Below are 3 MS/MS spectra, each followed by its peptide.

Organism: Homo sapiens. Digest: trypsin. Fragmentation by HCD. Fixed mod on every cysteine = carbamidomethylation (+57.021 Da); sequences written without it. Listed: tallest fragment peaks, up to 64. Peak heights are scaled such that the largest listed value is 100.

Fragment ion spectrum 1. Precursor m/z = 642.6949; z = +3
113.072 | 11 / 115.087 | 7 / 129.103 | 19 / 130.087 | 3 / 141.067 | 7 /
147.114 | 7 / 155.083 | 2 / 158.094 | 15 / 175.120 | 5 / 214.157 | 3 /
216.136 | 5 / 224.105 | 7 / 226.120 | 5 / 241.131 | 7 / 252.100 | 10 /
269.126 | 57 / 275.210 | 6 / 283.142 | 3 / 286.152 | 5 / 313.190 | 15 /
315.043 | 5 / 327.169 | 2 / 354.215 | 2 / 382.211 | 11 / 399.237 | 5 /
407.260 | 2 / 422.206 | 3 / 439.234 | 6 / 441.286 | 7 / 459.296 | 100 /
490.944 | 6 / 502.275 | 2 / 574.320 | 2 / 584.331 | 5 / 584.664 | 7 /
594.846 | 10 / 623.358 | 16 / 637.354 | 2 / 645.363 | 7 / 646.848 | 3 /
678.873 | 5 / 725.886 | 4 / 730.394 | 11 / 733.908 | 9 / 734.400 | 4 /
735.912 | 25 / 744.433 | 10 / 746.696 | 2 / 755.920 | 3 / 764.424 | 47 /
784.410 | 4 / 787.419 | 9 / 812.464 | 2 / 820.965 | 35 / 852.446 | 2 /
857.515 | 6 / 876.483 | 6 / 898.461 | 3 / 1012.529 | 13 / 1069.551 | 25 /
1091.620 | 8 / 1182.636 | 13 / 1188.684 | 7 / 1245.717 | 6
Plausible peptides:
* R(cit)QLGPQGPPHLVADPSKK (prob. 98%)
Precursor mass error: +7.6 ppm; Taxon: Homo sapiens
Identified fragments: 147.114 -> y1; 275.210 -> y2; 459.296 -> y4; 574.320 -> y5; 645.363 -> y6; 744.433 -> y7; 857.515 -> y8; 1091.620 -> y10; 1188.684 -> y11; 594.846 -> y11++; 1245.717 -> y12; 623.358 -> y12++; 735.912 -> y14++; 764.424 -> y15++; 820.965 -> y16++; 286.152 -> b2; 399.237 -> b3; 1069.551 -> b10; 1182.636 -> b11; 734.400 -> b14++; 129.103 -> y1-H2O; 130.087 -> y1-NH3; 441.286 -> y4-H2O; 678.873 -> y13-NH3++; 755.920 -> y15-NH3++; 812.464 -> y16-NH3++; 876.483 -> y17-NH3++; 269.126 -> b2-NH3; 382.211 -> b3-NH3; 439.234 -> b4-NH3; 725.886 -> b14-NH3++; 155.083 -> internal GP; 216.136 -> internal SK; 226.120 -> internal PQ; 283.142 -> internal GPQ; 313.190 -> internal PSK

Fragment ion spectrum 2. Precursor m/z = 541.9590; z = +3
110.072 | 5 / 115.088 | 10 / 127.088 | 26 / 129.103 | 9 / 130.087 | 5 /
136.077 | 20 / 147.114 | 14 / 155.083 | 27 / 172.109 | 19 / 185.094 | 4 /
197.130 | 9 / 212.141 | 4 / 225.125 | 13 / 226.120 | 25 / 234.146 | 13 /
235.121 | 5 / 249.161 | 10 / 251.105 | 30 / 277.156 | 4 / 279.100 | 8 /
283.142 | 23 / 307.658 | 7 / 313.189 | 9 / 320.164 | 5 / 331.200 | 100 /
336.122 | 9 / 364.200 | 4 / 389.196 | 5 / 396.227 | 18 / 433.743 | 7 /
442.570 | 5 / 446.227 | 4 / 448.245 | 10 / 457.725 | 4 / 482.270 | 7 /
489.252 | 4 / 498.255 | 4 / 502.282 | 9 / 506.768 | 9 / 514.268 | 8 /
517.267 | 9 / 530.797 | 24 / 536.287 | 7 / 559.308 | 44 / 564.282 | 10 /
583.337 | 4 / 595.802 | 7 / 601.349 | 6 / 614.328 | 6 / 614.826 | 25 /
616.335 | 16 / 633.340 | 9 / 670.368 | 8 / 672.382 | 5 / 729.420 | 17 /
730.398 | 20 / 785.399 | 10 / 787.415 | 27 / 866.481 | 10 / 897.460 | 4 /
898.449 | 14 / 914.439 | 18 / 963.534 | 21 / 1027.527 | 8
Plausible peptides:
* (pyro)-QLGPQGPPHLVADPSK (prob. 99%)
Precursor mass error: +8.3 ppm; Taxon: Homo sapiens
Identified fragments: 147.114 -> y1; 234.146 -> y2; 331.200 -> y3; 446.227 -> y4; 517.267 -> y5; 616.335 -> y6; 729.420 -> y7; 866.481 -> y8; 433.743 -> y8++; 963.534 -> y9; 482.270 -> y9++; 530.797 -> y10++; 559.308 -> y11++; 448.245 -> y13+++; 225.125 -> b2; 564.282 -> b6; 129.103 -> y1-H2O; 130.087 -> y1-NH3; 313.189 -> y3-H2O; 614.328 -> y12-H2O++; 614.826 -> y12-NH3++; 489.252 -> b5-H2O; 197.130 -> a2; 536.287 -> parent-NH3+++; 127.088 -> internal GP-CO; 155.083 -> internal GP; 185.094 -> internal PS; 226.120 -> internal PQ; 235.121 -> internal PH; 283.142 -> internal GPQ; 389.196 -> internal GPPH; 396.227 -> internal LGPQ; 633.340 -> internal PHLVAD; 110.072 -> imm. H

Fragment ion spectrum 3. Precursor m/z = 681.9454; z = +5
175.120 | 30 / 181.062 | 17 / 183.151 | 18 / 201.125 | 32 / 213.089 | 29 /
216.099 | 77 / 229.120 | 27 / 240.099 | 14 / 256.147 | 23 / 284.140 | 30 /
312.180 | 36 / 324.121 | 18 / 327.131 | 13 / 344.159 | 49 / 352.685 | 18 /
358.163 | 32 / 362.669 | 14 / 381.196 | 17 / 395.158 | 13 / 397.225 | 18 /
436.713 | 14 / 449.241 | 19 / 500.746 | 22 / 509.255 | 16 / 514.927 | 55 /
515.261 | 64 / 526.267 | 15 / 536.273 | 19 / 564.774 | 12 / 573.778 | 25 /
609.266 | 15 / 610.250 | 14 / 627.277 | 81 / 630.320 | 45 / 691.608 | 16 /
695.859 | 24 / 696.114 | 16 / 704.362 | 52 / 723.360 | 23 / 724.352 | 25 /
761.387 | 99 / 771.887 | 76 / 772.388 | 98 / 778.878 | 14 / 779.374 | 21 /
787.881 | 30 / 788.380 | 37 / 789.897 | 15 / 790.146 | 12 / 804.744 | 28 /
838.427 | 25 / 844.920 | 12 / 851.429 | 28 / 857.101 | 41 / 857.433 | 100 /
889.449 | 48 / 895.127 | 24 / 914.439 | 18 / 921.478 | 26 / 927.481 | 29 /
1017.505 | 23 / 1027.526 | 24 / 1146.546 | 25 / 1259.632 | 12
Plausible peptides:
* SQQPDAPLGTGANRDLELPWLEQQGPASHHR (prob. 99%)
Precursor mass error: +8.7 ppm; Taxon: Homo sapiens
Identified fragments: 175.120 -> y1; 312.180 -> y2; 449.241 -> y3; 536.273 -> y4; 704.362 -> y6; 352.685 -> y6++; 761.387 -> y7; 381.196 -> y7++; 889.449 -> y8; 1017.505 -> y9; 509.255 -> y9++; 1146.546 -> y10; 573.778 -> y10++; 1259.632 -> y11; 630.320 -> y11++; 723.360 -> y12++; 771.887 -> y13++; 514.927 -> y13+++; 857.101 -> y23+++; 216.099 -> b2; 344.159 -> b3; 627.277 -> b6; 436.713 -> y8-NH3++; 500.746 -> y9-NH3++; 564.774 -> y10-H2O++; 327.131 -> b3-NH3; 609.266 -> b6-H2O; 610.250 -> b6-NH3; 201.125 -> internal DL-CO; 213.089 -> internal PD; 229.120 -> internal DL; 256.147 -> internal PW-CO; 284.140 -> internal PW; 358.163 -> internal DLE; 397.225 -> internal LPW; 526.267 -> internal ELPW; 515.261 -> y13+++ iso1; 772.388 -> y13++ iso1; 857.433 -> y23+++ iso1